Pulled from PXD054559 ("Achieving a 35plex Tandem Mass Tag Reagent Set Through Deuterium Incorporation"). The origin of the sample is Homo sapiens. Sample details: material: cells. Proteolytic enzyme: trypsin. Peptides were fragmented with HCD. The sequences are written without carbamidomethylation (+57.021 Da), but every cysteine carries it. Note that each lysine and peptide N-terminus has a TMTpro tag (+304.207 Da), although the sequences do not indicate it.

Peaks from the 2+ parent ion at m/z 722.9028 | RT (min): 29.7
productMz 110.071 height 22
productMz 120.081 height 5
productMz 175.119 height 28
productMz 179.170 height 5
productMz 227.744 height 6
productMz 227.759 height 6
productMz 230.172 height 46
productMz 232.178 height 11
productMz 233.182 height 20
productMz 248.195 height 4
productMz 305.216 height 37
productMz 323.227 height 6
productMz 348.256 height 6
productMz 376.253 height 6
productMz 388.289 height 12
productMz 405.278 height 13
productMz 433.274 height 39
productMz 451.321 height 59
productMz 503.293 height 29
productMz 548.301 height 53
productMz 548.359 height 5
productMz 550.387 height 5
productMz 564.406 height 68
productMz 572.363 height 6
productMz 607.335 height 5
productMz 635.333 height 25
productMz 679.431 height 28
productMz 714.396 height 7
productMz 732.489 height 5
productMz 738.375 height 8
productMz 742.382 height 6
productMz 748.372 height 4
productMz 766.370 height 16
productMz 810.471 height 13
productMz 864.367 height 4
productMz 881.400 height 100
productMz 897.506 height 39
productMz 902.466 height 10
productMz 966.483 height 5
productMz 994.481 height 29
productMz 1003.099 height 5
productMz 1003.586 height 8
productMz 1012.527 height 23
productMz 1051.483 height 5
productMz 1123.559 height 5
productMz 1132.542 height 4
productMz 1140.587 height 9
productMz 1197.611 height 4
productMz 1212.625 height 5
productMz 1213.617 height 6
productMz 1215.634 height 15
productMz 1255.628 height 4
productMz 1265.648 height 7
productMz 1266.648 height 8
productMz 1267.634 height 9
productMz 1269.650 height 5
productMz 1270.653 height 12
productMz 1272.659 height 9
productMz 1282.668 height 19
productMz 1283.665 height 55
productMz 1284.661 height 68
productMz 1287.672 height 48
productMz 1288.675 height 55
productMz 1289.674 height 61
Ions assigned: {"y1": 451.321, "y2": 564.406, "y3": 679.431, "y4": 810.471, "y5": 897.506, "y6": 1012.527, "b1": 433.274, "b2": 548.301, "b3": 635.333, "b4": 766.370, "b5": 881.400, "b6": 994.481, "b5-NH3": 864.367, "a1": 405.278, "a3": 607.335, "a4": 738.375, "a6": 966.483, "precursor-NH3++": 714.396, "whole tag": 305.216}
Proposed peptides:
  QDSMDLK [confident]
Mods: only the fixed ones | Elemental formula: C49[13C]14H107N11[15N]4O20S | Calculated mass: 1443.7889 Da | Precursor error: +1.5 ppm | Share of listed intensity explained: 46% | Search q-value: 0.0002 | Taxon: Homo sapiens | Order not shown by the fragments: none